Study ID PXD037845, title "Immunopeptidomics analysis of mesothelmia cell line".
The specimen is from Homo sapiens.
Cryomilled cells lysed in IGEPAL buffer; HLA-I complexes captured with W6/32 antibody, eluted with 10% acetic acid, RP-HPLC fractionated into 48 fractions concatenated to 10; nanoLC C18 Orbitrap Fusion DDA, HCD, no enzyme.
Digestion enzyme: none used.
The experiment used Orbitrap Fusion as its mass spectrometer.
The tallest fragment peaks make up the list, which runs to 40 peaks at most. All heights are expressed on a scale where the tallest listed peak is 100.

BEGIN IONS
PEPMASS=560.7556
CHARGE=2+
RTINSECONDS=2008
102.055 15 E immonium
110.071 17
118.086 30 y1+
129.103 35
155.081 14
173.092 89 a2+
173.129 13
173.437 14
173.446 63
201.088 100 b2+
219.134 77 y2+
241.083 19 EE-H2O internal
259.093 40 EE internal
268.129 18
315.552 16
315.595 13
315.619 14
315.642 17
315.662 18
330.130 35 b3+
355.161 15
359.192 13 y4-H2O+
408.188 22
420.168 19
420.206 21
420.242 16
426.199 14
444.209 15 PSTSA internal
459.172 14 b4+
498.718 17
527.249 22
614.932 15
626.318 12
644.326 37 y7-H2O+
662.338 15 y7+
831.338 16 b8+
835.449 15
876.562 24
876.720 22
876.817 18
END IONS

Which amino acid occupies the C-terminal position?
Valine (V)

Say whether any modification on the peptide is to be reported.
No reportable modification.

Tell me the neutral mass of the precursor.
1119.497 Da, where the mass equals 2 times (m/z − 1.00728).

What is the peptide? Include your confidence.
AEEEPSTSATV
Estimated confidence: 99%
Could also be: none